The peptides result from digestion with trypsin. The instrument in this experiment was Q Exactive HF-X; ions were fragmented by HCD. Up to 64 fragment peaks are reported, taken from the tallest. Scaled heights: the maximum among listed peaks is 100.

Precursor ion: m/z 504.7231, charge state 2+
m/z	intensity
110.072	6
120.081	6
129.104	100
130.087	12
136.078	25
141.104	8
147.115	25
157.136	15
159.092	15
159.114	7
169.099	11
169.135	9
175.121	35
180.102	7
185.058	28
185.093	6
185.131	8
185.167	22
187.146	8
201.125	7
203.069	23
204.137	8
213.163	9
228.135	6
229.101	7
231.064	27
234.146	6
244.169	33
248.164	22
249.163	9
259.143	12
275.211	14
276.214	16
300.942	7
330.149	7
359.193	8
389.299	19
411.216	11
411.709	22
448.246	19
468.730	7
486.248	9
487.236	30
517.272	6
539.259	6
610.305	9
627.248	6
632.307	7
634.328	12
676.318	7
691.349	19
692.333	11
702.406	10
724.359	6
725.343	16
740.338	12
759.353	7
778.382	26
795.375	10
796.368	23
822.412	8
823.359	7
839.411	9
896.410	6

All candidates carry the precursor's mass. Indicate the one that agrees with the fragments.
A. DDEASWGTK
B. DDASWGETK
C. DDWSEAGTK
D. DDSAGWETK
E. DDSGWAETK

It's E: DDSGWAETK.

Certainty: very high, 99%
Fragment assignments: 129.104 y1-18, 231.064 b2, 778.382 y7, 147.115 y1, 203.069 a2, 248.164 y2, 448.246 y4, 691.349 y6, 159.092 imm W, 130.087 y1-17, 634.328 y5, 359.193 y3-18